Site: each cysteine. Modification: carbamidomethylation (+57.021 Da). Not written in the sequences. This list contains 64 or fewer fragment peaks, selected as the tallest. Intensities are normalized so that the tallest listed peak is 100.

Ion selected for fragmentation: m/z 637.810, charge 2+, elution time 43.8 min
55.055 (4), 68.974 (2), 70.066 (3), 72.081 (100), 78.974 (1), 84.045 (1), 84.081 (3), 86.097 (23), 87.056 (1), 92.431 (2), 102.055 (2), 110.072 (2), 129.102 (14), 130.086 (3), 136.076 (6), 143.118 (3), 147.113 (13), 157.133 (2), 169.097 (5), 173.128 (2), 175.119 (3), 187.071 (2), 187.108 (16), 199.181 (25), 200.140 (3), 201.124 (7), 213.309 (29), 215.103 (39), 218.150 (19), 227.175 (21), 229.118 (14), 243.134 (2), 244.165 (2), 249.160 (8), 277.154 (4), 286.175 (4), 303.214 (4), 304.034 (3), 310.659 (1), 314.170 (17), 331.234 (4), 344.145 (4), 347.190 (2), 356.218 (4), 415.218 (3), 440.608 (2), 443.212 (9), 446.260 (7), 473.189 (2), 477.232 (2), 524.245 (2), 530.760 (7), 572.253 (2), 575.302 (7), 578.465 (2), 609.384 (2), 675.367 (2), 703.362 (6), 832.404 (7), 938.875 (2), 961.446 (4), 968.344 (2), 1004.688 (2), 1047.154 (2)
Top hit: VDVEEQEDIAK
How sure: 99%
Alternative assignments: none found
Matched intensity: 68%
Bond coverage: 9 of 10
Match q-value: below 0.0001
From protein: Thioredoxin (CNAG_02801, J9VKF2)
Neutral mass: 1273.605 Da
Identified fragments: 72.08 (Imm-V); 84.05 (Imm-E-H2O); 84.08 (Imm-K-NH3); 86.10 (Imm-L/I); 102.06 (Imm-E); 129.10 (y1-H2O+); 130.09 (y1-NH3+); 147.11 (y1+); 187.11 (a2+); 200.14 (y2-H2O+); 201.12 (y2-NH3+); 215.10 (b2+); 218.15 (y2+); 229.12 (int VE); 286.18 (a3+); 314.17 (b3+); 331.23 (y3+); 344.15 (int DVE); 415.22 (a4+); 443.21 (b4+); 446.26 (y4+); 473.19 (int DVEE); 530.76 (y9++); 572.25 (b5+); 575.30 (y5+); 703.36 (y6+); 832.40 (y7+); 961.45 (y8+)

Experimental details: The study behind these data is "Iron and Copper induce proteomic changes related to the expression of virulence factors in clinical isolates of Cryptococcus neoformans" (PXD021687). The sample was prepared from Cryptococcus neoformans VNI. For digestion, trypsin was used. Mass spectrometer: Q Exactive HF.